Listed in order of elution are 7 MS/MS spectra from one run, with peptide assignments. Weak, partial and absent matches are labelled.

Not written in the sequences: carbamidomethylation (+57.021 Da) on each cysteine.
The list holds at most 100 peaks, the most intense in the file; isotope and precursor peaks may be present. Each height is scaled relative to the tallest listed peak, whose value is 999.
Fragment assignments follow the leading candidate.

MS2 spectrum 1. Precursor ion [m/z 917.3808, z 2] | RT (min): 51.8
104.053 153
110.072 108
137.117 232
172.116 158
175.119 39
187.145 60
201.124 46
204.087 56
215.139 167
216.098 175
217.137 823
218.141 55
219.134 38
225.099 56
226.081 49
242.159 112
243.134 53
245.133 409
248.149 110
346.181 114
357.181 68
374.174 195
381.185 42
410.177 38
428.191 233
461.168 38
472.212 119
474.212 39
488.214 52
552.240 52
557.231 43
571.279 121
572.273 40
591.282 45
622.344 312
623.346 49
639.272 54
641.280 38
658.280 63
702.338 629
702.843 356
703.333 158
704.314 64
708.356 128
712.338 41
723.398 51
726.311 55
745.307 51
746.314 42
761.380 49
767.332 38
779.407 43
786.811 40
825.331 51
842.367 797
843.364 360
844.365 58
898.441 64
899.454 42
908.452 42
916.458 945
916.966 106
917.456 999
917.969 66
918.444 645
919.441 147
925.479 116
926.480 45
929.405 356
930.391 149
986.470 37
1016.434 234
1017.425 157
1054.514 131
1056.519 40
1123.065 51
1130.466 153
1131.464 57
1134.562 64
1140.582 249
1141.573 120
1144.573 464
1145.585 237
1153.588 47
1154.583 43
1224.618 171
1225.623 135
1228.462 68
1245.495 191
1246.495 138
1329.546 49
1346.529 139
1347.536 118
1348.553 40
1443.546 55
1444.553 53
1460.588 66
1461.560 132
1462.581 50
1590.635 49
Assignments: y4 = 428.19 | y5 = 557.23 | y6 = 658.28 | y7 = 745.31 | y8 = 842.37 | y9 = 929.41 | y10 = 1016.43 | y11 = 1130.47 | y12 = 1245.50 | y13 = 1346.53 | y14 = 1460.59 | b2 = 245.13 | b3 = 374.17 | b4 = 488.21 | y4-H2O = 410.18 | y8-NH3 = 825.33 | y12-NH3 = 1228.46 | y14-NH3 = 1443.55 | y15-NH3 2+ = 786.81 | a2 = 217.14 | a3 = 346.18 | internal LE-CO = 215.14 | internal NT = 216.10 | internal HS = 225.10 | internal LE = 243.13 | internal PSTEH = 552.24 | internal PSTEHS = 639.27 | imm M = 104.05 | imm H = 110.07 | a2 isotope = 218.14 | y7 isotope = 746.31 | y8 isotope = 843.36 | y8 2nd isotope = 844.37 | y11 isotope = 1131.46 | y12 isotope = 1246.50 | y13 isotope = 1347.54 | y14-NH3 isotope = 1444.55
Call: MLENTDNSSPSTEHSQG, probability 99%

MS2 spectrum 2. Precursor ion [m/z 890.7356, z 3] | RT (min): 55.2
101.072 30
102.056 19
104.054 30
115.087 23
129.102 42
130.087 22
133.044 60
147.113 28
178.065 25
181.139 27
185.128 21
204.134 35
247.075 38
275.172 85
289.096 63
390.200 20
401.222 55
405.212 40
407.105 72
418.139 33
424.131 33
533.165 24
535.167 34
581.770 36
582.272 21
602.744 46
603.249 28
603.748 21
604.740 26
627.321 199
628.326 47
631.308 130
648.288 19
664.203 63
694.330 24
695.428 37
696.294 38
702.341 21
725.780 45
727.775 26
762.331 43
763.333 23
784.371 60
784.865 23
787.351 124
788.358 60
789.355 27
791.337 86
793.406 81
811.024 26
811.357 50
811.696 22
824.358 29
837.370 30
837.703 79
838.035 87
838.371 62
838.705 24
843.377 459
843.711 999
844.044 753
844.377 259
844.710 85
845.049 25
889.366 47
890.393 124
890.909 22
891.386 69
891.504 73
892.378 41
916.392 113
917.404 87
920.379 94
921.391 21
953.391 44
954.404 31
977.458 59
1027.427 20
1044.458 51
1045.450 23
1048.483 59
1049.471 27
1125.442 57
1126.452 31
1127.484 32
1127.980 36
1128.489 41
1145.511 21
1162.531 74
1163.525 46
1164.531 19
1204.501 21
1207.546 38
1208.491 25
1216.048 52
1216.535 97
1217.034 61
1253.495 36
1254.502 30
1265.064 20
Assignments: y1 = 147.11 | y2 = 204.13 | y3 = 275.17 | y4 = 390.20 | y6 = 648.29 | y7 = 762.33 | y9 = 977.46 | y10 = 1048.48 | y11 = 1162.53 | y11 2+ = 581.77 | y13 2+ = 702.34 | y24 2+ = 1216.05 | y24 3+ = 811.02 | y25 3+ = 843.38 | y1-H2O = 129.10 | y1-NH3 = 130.09 | y11-NH3 = 1145.51 | a2 = 115.09 | imm Q = 101.07 | imm E = 102.06 | y11 2+ isotope = 582.27 | y7 isotope = 763.33 | y24 3+ isotope = 811.36 | y24 3+ 2nd isotope = 811.70 | y25 3+ isotope = 843.71 | y25 3+ 2nd isotope = 844.04 | y25 3+ 3rd isotope = 844.38 | y11 isotope = 1163.53 | y11 2nd isotope = 1164.53
Call: AAPPSGNQN[Deamidated]GAEGDQINASKNEEDAGK, probability 65%; else AAPPSGN[Deamidated]QNGAEGDQINASKNEEDAGK, probability 10%; else AAPPSGNQ[Deamidated]NGAEGDQINASKNEEDAGK, probability 10%
Positional isomers that this scan does not fully resolve.

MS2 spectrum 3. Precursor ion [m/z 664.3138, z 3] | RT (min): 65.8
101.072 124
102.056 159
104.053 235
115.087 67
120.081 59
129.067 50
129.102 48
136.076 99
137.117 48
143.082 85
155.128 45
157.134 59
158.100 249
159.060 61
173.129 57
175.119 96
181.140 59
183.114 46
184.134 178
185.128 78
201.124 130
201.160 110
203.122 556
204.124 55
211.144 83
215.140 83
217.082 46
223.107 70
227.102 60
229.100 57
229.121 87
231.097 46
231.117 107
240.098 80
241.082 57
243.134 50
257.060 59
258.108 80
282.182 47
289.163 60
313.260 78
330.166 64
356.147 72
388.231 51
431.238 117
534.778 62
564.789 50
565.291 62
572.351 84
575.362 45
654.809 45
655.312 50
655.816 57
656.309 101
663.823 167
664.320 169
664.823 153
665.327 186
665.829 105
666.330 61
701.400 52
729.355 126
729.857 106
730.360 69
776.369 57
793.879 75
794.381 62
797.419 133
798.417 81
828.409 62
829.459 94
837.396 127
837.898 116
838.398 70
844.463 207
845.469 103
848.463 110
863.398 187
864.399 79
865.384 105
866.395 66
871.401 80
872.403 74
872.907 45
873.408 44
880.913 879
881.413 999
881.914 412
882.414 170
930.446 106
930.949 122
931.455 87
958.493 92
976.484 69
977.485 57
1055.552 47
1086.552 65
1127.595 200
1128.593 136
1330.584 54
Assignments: y1 = 175.12 | y3 = 431.24 | y9 2+ = 565.29 | y12 2+ = 729.36 | y13 2+ = 793.88 | y14 2+ = 837.40 | y15 2+ = 880.91 | y16 2+ = 930.45 | b2 = 231.12 | y7-NH3 = 871.40 | a2 = 203.12 | imm Q = 101.07 | imm E = 102.06 | imm M = 104.05 | a2 isotope = 204.12 | y12 2+ isotope = 729.86 | y12 2+ 2nd isotope = 730.36 | y13 2+ isotope = 794.38 | y14 2+ isotope = 837.90 | y14 2+ 2nd isotope = 838.40 | y7-NH3 isotope = 872.40 | y7-NH3 2nd isotope = 873.41 | y15 2+ isotope = 881.41 | y15 2+ 2nd isotope = 881.91 | y15 2+ 3rd isotope = 882.41 | y16 2+ isotope = 930.95 | y16 2+ 2nd isotope = 931.46
Call: MVSSEQAEQLGREDQQR, probability 99%

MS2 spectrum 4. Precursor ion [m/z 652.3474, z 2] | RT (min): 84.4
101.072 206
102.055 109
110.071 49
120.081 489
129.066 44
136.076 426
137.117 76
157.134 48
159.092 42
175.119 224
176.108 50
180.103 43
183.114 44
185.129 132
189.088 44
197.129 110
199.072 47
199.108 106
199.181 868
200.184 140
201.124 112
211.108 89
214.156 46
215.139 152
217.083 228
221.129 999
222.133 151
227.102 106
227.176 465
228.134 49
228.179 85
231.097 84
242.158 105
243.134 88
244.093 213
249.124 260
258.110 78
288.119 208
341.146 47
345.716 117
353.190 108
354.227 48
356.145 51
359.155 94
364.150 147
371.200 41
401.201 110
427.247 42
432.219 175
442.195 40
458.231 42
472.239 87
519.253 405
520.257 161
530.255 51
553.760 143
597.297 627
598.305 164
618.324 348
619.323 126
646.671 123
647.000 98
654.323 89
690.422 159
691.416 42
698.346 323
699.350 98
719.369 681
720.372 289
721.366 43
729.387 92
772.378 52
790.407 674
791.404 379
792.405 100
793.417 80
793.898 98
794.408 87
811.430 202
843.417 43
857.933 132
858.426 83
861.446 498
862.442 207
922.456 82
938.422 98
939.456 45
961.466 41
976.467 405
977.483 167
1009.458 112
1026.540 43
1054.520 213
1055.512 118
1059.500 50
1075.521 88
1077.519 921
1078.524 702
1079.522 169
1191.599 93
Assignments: y1 = 175.12 | y4 = 432.22 | y5 = 519.25 | y6 = 618.32 | y7 = 719.37 | y8 = 790.41 | y9 = 861.45 | y10 = 976.47 | y11 = 1077.52 | b2 = 227.18 | y11-H2O = 1059.50 | y11-H2O 2+ = 530.26 | a2 = 199.18 | internal DAA = 258.11 | internal TDA = 288.12 | internal TDAA = 359.16 | internal LTDA = 401.20 | imm E = 102.06 | a2 isotope = 200.18 | b2 isotope = 228.18 | y5 isotope = 520.26 | y6 isotope = 619.32 | y7 isotope = 720.37 | y8 isotope = 791.40 | y8 2nd isotope = 792.41 | y9 isotope = 862.44 | y11 isotope = 1078.52 | y11 2nd isotope = 1079.52
Call: LLTDAATVSGAER, probability 99%

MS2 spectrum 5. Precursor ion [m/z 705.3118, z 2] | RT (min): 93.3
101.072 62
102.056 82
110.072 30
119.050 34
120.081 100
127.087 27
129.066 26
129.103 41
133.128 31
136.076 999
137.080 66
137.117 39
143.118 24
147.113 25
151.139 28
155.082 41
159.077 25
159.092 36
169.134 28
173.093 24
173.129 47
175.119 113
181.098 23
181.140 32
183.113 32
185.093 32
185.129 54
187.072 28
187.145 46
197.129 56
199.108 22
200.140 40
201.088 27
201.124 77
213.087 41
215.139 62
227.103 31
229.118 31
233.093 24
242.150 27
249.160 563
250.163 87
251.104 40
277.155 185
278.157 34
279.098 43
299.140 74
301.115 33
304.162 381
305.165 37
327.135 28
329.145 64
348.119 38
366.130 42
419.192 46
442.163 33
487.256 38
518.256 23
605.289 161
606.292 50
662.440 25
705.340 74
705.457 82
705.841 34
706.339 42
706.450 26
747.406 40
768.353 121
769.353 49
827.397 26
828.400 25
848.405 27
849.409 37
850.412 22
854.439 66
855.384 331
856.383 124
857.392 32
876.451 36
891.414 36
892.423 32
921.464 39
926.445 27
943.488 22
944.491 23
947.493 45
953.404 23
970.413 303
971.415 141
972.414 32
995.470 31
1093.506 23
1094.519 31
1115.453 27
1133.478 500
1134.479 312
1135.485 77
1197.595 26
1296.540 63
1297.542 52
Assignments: y1 = 175.12 | y2 = 304.16 | y3 = 419.19 | y4 = 518.26 | y5 = 605.29 | y6 = 768.35 | y7 = 855.38 | y8 = 970.41 | y9 = 1133.48 | y10 = 1296.54 | b2 = 277.16 | a2 = 249.16 | internal SY-H2O = 233.09 | internal SY = 251.10 | internal YD = 279.10 | internal YY-CO = 299.14 | internal YY = 327.14 | internal YDS-H2O = 348.12 | internal YDS = 366.13 | internal YYD = 442.16 | imm E = 102.06 | imm Y = 136.08 | imm Y isotope = 137.08 | a2 isotope = 250.16 | b2 isotope = 278.16 | y2 isotope = 305.17 | y5 isotope = 606.29 | y6 isotope = 769.35 | y7 isotope = 856.38 | y7 2nd isotope = 857.39 | y8 isotope = 971.42 | y8 2nd isotope = 972.41 | y9 isotope = 1134.48 | y9 2nd isotope = 1135.49 | y10 isotope = 1297.54
Call: LYYDSYSVDER, probability 90%

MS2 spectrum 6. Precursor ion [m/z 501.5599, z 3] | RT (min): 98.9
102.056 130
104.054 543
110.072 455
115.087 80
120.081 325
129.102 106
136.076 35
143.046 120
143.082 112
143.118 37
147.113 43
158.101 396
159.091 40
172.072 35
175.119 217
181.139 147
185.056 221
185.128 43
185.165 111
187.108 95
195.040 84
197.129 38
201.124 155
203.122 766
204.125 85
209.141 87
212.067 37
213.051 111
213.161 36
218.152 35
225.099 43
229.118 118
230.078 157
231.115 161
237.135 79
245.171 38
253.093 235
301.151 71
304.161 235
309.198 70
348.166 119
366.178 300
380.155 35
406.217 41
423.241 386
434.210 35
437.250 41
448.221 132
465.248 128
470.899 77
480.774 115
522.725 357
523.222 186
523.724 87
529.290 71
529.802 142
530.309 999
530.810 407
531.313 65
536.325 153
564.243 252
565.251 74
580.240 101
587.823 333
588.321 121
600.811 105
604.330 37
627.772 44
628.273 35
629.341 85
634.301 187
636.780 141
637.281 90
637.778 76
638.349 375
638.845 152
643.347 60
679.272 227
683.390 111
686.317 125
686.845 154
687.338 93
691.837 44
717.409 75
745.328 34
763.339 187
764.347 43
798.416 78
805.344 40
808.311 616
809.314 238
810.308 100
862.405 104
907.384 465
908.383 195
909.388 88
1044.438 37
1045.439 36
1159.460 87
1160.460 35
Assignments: y1 = 175.12 | y2 = 304.16 | y4 = 564.24 | y5 = 679.27 | y6 = 808.31 | y7 = 907.38 | y8 = 1044.44 | y8 2+ = 522.73 | y9 = 1159.46 | y9 2+ = 580.24 | y10 2+ = 636.78 | y11 2+ = 686.32 | b2 = 231.12 | y10-H2O 2+ = 627.77 | a2 = 203.12 | internal LDH = 366.18 | internal VLDH = 465.25 | imm E = 102.06 | imm M = 104.05 | imm H = 110.07 | a2 isotope = 204.13 | y8 2+ isotope = 523.22 | y8 2+ 2nd isotope = 523.72 | y4 isotope = 565.25 | y10-H2O 2+ isotope = 628.27 | y10 2+ isotope = 637.28 | y10 2+ 2nd isotope = 637.78 | y6 isotope = 809.31 | y7 isotope = 908.38 | y7 2nd isotope = 909.39 | y8 isotope = 1045.44 | y9 isotope = 1160.46
Call: MVLDHVEDMEER, probability 99%

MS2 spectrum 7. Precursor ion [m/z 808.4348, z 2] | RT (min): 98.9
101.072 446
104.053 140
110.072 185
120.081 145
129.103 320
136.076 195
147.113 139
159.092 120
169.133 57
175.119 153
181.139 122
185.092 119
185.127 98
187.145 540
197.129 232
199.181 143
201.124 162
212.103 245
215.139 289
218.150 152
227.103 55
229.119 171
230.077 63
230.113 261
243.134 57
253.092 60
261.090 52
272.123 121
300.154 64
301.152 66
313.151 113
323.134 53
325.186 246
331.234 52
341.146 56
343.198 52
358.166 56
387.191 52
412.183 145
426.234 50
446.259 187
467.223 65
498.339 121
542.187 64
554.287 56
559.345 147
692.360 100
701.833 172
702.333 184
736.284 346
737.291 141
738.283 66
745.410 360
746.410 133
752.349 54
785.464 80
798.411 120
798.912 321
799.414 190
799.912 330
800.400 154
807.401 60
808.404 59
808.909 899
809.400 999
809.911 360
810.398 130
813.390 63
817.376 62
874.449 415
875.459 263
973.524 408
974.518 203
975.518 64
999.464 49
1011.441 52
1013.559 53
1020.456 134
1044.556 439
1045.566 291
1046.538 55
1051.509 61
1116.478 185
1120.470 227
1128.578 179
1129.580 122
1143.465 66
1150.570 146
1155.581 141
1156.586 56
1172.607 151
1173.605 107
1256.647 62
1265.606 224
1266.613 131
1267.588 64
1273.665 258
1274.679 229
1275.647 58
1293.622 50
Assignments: y1 = 147.11 | y2 = 218.15 | y3 = 331.23 | y4 = 446.26 | y5 = 559.35 | y7 = 745.41 | y8 = 874.45 | y9 = 973.52 | y10 = 1044.56 | y11 = 1172.61 | y12 = 1273.67 | b2 = 215.14 | b3 = 343.20 | y1-H2O = 129.10 | y2-NH3 = 201.12 | y11-NH3 = 1155.58 | y12-NH3 = 1256.65 | y13-H2O 2+ = 692.36 | b2-H2O = 197.13 | b3-H2O = 325.19 | b4-H2O = 426.23 | a2 = 187.15 | precursor-NH3 2+ = 799.91 | internal AVE = 300.15 | internal TQA = 301.15 | imm Q = 101.07 | y7 isotope = 746.41 | y8 isotope = 875.46 | y9 isotope = 974.52 | y9 2nd isotope = 975.52 | y10 isotope = 1045.57 | y11-NH3 isotope = 1156.59 | y11 isotope = 1173.61 | y12 isotope = 1274.68
Call: LTQTQAVEGEIDLAK, probability 99%

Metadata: Organism(s): Homo sapiens. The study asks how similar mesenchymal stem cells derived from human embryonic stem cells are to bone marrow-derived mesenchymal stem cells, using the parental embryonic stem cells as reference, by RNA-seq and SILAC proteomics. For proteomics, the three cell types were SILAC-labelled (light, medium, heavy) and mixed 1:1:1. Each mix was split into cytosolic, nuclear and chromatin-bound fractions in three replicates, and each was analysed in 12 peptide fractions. Experimental condition: material: cultured cells; method: SILAC triplex (light, medium, heavy), Q Exactive HCD DDA; mixed cell types: embryonic stem cells, embryonic stem cell-derived MSC, bone marrow-derived MSC; extract: cytosolic protein fraction; fraction: 1. Fragment ions were generated by HCD.